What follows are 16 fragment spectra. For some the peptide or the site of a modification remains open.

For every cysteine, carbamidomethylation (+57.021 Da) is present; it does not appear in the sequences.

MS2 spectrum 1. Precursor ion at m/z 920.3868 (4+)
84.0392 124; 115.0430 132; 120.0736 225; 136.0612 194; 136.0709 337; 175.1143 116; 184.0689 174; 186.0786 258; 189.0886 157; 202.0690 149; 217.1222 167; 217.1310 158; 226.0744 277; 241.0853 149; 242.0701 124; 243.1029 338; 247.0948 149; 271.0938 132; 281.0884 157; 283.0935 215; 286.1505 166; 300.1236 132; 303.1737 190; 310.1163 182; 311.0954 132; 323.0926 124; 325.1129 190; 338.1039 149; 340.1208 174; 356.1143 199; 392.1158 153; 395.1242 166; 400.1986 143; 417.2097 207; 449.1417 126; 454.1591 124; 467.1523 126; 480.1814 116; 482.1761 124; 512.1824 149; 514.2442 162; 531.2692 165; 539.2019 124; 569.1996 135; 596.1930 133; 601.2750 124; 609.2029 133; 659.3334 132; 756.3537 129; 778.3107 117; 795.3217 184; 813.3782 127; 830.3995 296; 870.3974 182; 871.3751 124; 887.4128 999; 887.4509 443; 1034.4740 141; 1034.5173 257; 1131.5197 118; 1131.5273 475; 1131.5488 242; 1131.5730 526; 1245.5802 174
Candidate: no peptide assigned

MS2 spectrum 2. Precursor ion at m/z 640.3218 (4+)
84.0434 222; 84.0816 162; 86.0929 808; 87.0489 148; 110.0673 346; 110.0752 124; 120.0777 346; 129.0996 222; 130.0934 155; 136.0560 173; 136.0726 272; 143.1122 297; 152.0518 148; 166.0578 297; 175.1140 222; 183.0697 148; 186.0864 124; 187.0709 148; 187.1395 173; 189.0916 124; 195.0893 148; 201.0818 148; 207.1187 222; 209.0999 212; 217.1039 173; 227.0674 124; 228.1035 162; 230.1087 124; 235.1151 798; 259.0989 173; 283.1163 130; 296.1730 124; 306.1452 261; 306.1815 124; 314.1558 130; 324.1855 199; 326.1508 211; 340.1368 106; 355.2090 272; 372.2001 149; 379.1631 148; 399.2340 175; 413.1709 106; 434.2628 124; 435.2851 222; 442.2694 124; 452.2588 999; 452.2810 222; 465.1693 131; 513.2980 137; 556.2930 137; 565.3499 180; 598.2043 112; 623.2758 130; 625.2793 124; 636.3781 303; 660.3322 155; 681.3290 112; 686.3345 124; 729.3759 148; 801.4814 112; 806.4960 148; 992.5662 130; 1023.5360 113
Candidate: EAILNRES(+79.97)QSSTGIGEGIAIPHAK
Confidence in the match: 30%
Not ruled out: EAILNRESQSS(+79.97)TGIGEGIAIPHAK, 25%; EAILNRESQS(+79.97)STGIGEGIAIPHAK, 25%; EAILNRESQSST(+79.97)GIGEGIAIPHAK, 15%
Positional isomers that this scan does not fully resolve.
Protein match: PTS system fructose-specific EIIABC component (fruA, P71012)
Matched peaks for the first candidate: E-H2O immonium (84.0434); K-NH3 immonium (84.0816); y3 (355.2090); y4 (452.2588); y5 (565.3499); y6 (636.3781); y8 (806.4960); y10 (992.5662); b9-H3PO4 (1023.5360)

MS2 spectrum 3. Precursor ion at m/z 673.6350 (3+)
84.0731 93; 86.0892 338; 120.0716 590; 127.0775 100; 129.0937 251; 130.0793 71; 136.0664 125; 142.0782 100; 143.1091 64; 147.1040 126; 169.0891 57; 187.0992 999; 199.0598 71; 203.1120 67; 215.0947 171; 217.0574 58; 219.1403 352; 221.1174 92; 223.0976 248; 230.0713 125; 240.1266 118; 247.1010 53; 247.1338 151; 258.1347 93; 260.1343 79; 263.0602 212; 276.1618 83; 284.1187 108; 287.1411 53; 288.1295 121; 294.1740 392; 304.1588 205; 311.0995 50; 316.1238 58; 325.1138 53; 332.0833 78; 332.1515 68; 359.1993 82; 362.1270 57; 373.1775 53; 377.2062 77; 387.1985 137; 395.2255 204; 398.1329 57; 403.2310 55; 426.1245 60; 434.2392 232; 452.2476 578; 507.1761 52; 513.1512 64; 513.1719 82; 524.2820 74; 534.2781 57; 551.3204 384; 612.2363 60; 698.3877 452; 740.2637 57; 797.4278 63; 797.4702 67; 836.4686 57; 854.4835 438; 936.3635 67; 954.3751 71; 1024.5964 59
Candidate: DVSYM(+15.99)DS(+79.97)TGLGVFVGTFK
Confidence in the match: 50%
Not ruled out: DVSYM(+15.99)DST(+79.97)GLGVFVGTFK, 20%; DVS(+79.97)YM(+15.99)DSTGLGVFVGTFK, 15%; DVSY(+79.97)M(+15.99)DSTGLGVFVGTFK, 5%
Positional isomers that this scan does not fully resolve.
Protein match: Anti-sigma-B factor antagonist (rsbV, P17903)
Matched peaks for the first candidate: y5++ (276.1618); b3-H2O (284.1187); y3 (395.2255); y4-H2O (434.2392); y4 (452.2476); y5 (551.3204); b5 (612.2363); y6 (698.3877); y7 (797.4702); y8-H2O (836.4686); y8 (854.4835); y10 (1024.5964)

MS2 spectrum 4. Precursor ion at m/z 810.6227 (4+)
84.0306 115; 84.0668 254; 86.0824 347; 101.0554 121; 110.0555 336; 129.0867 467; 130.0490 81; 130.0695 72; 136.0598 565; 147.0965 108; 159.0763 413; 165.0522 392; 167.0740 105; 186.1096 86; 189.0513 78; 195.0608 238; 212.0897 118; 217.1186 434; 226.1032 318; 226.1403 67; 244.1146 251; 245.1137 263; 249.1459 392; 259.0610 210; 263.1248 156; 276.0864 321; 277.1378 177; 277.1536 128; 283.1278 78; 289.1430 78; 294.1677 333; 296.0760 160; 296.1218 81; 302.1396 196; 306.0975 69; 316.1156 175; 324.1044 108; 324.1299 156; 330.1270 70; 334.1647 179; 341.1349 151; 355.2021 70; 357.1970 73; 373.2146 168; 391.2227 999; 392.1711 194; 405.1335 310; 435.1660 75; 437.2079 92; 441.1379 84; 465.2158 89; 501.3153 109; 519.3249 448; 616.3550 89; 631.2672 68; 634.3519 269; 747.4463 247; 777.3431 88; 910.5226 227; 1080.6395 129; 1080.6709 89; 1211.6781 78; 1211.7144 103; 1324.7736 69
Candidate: M(+15.99)QEASNGKDTM(+15.99)TGHWEIMGLY(+79.97)IDKPFK
Confidence in the match: 25%
Not ruled out: M(+15.99)QEASNGKDTMT(+79.97)GHWEIM(+15.99)GLYIDKPFK, 10%; MQEASNGKDTM(+15.99)T(+79.97)GHWEIM(+15.99)GLYIDKPFK, 10%; M(+15.99)QEAS(+79.97)NGKDTM(+15.99)TGHWEIMGLYIDKPFK, 10%
Positional isomers that this scan does not fully resolve.
Matched peaks for the first candidate: y2-NH3 (277.1536); y4-H2O (501.3153); y4 (519.3249); y5-H2O (616.3550); y5 (634.3519); y6 (747.4463)

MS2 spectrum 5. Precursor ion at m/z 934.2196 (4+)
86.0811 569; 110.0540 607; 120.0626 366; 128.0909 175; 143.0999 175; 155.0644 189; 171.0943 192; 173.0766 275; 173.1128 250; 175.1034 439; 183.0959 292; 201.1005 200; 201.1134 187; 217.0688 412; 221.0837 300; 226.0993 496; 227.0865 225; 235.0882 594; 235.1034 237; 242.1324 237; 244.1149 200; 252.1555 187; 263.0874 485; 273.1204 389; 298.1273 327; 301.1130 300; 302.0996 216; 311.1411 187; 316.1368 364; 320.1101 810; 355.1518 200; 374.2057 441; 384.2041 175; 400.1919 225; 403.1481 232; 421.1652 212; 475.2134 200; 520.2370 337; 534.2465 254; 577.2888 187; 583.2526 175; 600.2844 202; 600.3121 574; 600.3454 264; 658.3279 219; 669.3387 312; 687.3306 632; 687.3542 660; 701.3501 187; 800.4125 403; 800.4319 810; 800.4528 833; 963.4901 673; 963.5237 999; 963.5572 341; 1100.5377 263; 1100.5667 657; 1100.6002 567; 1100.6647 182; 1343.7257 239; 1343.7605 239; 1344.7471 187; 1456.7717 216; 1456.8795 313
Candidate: not identified

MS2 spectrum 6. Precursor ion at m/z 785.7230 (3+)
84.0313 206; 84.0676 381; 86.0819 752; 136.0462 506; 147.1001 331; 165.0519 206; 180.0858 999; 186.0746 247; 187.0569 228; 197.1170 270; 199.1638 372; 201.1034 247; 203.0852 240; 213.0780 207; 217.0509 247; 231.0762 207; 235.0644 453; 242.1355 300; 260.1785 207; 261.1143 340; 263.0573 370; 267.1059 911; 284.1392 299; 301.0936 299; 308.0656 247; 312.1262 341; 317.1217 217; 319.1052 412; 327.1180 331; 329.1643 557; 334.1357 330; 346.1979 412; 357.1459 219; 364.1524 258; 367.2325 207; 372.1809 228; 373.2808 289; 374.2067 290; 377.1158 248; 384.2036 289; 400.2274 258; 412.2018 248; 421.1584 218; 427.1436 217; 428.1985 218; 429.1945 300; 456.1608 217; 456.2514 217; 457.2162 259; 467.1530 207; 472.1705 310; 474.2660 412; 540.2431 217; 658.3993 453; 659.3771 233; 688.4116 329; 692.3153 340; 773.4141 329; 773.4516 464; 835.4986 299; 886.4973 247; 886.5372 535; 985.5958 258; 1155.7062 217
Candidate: IIM(+15.99)CSAMGQQSM(+15.99)VIDAIQAGAK
Confidence in the match: 75%
Not ruled out: IIM(+15.99)CSAM(+15.99)GQQSMVIDAIQAGAK, 10%
Positional isomers that this scan does not fully resolve.
Protein match: Chemotaxis protein CheY (cheY, P24072)
Matched peaks for the first candidate: b3 (374.2067); y5 (474.2660); y7 (658.3993); b6 (692.3153); y8 (773.4141); y9 (886.4973)

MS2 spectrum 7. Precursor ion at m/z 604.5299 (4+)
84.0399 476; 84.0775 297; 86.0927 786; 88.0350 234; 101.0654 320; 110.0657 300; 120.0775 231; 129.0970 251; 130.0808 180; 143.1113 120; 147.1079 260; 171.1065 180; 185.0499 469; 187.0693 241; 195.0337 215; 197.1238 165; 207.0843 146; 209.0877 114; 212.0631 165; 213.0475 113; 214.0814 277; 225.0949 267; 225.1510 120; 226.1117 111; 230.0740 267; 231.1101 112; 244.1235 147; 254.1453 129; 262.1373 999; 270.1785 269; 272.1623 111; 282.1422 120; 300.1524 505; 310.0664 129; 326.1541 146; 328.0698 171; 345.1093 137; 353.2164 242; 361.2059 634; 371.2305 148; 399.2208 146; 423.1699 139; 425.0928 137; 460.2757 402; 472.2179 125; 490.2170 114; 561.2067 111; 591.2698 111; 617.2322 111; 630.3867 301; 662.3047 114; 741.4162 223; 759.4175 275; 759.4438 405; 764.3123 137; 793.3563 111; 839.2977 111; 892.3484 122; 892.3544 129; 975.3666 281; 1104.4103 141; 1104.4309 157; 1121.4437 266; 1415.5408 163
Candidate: DNDDATHSHQFM(+15.99)QIEGLVVDK
Confidence in the match: 90%
Protein match: Phenylalanine--tRNA ligase alpha subunit (pheS, P17921)
Residues whose order the peaks leave open: D1-N2, D4-Q10, F11-M12, Q13-I14, G16-L17, D20-K21
Matched peaks: b2-H2O (212.0631); b2-NH3 (213.0475); b2 (230.0740); y2 (262.1373); internal GLV (270.1785); internal IEG-H2O (282.1422); internal IEG (300.1524); b3 (345.1093); y3 (361.2059); internal EGLV (399.2208); internal QFM(+15.99) (423.1699); y4 (460.2757); internal HSHQ (490.2170); b10++ (561.2067); y6 (630.3867); y7-H2O (741.4162); y7 (759.4175); b9-H2O (975.3666); b10-NH3 (1104.4103); b10 (1121.4437); b12 (1415.5408)

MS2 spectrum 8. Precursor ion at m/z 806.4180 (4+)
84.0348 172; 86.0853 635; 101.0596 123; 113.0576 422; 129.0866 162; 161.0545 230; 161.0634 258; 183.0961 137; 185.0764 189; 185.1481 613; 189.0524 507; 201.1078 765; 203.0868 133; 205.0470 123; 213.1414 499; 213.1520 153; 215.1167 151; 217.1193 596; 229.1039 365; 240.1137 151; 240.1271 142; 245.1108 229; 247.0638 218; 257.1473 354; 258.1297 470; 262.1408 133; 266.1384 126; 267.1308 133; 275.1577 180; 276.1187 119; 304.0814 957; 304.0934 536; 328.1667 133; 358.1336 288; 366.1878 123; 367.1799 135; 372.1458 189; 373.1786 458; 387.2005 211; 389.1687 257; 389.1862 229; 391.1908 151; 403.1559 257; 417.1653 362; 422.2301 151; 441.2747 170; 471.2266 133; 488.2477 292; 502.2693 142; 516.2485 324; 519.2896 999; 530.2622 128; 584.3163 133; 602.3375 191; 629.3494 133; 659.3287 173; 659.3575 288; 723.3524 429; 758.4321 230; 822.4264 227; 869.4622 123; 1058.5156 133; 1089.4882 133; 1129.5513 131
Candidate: GMDIVIVTTANTDEEARELLTQVGM(+15.99)PFQK
Confidence in the match: 60%
Matched peaks: b3 (304.0934); y4-NH3 (502.2693); b5 (516.2485); y4 (519.2896); y6 (723.3524); y7 (822.4264)

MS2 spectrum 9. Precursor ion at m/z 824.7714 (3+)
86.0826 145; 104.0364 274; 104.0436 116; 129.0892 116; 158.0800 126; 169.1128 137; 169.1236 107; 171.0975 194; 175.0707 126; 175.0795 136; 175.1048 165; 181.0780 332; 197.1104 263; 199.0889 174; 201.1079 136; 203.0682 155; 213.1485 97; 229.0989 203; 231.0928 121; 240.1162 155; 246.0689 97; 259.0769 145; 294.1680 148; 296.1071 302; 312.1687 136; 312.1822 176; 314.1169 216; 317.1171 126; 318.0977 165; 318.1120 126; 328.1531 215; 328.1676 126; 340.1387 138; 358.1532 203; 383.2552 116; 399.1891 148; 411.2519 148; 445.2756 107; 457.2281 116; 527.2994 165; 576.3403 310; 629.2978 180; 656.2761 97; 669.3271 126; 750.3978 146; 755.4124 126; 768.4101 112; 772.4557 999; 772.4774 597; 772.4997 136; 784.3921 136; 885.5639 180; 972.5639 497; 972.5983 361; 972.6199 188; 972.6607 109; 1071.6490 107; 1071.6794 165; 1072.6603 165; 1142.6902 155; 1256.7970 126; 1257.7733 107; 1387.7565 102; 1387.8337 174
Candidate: MADPTIVEEVMNAVSIPVMAKAR
Confidence in the match: 90%
Protein match: Pyridoxal 5'-phosphate synthase subunit PdxS (pdxS, P37527)
Residues whose order the peaks leave open: M1-D3, P4-I6, V7-V10, M11-N12, S15-I16, P17-R23
Matched peaks: b3 (318.1120); b6 (629.2978); y7-NH3 (755.4124); y7 (772.4557); y9 (972.5639); y10 (1071.6490); y11 (1142.6902); y13 (1387.7565)

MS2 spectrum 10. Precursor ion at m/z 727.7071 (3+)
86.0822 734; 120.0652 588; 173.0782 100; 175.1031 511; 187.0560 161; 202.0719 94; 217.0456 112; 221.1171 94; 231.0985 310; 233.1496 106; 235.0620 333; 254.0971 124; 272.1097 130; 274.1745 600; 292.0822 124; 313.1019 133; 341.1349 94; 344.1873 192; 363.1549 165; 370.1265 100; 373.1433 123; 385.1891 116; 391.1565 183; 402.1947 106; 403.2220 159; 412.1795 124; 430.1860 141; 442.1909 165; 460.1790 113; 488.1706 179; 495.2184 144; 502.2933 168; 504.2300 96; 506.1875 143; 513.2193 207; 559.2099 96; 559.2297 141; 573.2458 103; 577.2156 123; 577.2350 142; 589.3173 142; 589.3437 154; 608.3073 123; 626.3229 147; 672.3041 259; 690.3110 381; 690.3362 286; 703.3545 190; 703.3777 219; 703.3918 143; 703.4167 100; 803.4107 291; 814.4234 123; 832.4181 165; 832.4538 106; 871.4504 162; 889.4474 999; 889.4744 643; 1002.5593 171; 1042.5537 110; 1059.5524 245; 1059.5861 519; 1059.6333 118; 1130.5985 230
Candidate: M(+15.99)SGVDAIIFTAGIGENSVEVR
Confidence in the match: 99%
Protein match: Acetate kinase (ackA, P37877)
Residues whose order the peaks leave open: M1-D5, F9-T10, G12-I13, E19-R21
Matched peaks: y3 (403.2220); y4 (502.2933); b5 (506.1875); b6-H2O (559.2099); b6 (577.2350); y5 (589.3437); b7-CH4SO (626.3229); b7-H2O (672.3041); b7 (690.3110); y6 (703.3777); b8 (803.4107); y7-H2O (814.4234); y7 (832.4181); y8 (889.4474); y10 (1059.5524); y11 (1130.5985)

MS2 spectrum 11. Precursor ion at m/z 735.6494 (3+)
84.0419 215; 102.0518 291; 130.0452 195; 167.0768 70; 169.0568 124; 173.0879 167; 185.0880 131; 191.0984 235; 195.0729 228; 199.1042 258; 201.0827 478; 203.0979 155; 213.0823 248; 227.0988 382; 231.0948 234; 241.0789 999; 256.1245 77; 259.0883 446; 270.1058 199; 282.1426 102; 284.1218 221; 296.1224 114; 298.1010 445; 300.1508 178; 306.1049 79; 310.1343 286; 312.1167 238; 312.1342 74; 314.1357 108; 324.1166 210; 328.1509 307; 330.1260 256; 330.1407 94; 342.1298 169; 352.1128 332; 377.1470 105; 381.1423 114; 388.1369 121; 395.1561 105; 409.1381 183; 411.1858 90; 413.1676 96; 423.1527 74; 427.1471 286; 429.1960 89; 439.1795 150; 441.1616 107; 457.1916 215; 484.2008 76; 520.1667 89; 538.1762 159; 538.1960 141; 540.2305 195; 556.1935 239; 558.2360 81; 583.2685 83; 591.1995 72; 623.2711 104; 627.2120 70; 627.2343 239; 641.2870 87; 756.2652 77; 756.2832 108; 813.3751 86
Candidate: (-17.03)-QGEEEAEVAEETAPETETTTA
Confidence in the match: 90%
Protein match: Small ribosomal subunit protein uS2 (rpsB, P21464)
Residues whose order the peaks leave open: Q1-E3, V8-A21
Matched peaks: a3 (270.1058); b3 (298.1010); b4-H2O (409.1381); b4 (427.1471); b5-H2O (538.1762); b5 (556.1935); b6 (627.2343); b7 (756.2652)

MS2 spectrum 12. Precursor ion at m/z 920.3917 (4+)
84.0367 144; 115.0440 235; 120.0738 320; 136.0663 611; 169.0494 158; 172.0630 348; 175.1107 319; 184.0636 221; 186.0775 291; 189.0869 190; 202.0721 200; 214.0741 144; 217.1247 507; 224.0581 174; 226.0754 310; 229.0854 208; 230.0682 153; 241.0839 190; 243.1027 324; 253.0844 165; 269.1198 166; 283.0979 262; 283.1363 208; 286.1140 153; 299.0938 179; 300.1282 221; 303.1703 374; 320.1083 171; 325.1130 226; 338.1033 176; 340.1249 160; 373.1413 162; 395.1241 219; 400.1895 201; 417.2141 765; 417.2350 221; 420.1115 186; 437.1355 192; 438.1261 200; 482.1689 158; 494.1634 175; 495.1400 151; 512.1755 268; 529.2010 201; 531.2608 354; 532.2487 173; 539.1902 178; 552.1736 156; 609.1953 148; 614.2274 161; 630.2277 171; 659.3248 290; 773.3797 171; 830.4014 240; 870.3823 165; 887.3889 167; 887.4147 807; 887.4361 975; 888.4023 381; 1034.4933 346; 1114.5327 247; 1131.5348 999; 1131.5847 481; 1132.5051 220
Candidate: unidentified

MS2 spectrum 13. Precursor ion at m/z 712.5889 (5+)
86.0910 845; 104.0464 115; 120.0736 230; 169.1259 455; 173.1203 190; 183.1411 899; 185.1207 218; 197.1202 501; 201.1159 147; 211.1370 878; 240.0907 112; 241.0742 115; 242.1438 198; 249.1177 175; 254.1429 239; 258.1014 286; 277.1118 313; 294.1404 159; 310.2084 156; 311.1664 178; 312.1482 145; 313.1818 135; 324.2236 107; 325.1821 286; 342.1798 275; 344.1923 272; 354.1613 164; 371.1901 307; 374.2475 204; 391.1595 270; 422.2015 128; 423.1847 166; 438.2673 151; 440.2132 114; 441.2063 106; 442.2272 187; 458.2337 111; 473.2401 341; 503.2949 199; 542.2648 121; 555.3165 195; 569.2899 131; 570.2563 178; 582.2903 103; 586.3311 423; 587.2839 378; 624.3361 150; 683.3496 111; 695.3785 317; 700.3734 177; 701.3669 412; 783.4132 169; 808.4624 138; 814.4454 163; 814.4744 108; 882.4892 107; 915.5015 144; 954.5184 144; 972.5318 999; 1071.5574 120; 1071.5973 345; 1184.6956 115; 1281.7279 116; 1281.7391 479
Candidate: none found

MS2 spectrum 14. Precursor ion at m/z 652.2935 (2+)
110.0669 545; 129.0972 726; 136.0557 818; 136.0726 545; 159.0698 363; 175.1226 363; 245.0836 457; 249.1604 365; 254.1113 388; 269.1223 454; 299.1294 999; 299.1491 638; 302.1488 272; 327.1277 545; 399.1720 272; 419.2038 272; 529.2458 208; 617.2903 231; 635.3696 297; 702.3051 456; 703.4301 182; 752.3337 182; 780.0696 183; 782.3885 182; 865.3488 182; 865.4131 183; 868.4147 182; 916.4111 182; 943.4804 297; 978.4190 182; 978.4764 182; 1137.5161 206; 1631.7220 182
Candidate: unknown

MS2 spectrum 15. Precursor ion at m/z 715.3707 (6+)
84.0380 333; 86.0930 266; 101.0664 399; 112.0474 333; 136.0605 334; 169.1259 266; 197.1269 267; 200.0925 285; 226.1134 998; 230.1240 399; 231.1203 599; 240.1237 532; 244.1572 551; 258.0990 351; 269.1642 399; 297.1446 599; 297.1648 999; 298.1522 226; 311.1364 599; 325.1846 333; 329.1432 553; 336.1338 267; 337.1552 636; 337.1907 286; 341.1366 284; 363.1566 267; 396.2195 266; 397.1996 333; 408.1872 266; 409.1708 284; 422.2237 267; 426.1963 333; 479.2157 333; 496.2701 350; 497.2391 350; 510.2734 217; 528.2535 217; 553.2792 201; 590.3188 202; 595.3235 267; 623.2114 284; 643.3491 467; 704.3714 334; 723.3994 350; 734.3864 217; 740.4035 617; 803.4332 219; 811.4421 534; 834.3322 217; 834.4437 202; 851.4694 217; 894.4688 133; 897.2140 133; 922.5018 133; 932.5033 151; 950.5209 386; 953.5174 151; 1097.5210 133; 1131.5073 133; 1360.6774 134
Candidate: no reliable match

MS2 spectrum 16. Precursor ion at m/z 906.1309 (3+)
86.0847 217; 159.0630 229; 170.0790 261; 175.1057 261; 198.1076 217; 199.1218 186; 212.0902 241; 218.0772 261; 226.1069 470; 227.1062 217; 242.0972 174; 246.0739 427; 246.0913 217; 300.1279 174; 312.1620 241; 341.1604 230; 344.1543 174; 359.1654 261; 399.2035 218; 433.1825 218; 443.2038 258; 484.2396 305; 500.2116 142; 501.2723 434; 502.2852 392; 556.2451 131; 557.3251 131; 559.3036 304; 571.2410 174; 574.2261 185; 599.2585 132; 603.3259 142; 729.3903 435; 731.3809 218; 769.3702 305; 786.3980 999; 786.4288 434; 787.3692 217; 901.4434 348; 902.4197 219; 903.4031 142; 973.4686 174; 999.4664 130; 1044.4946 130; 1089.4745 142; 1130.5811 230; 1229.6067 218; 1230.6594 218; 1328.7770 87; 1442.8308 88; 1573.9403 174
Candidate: MVGRDIDGAETY(+79.97)RISELAALAGVTK
Confidence in the match: 50%
Not ruled out: MVGRDIDGAET(+79.97)YRISELAALAGVTK, 5%
Positional isomers that this scan does not fully resolve.
Matched peaks for the first candidate: b7-H2O (769.3702); y14++ (786.3980); b7 (787.3692); y16++ (901.4434); b10 (1044.4946); y13 (1328.7770)

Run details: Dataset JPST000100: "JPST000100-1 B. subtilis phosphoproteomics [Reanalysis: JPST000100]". Species of origin: Bacillus subtilis. Bacterial protein digestion, phosphopeptide enrichment, LC-MS/MS on a TripleTOF 5600. Enzyme: trypsin. Instrument used: TripleTOF 5600.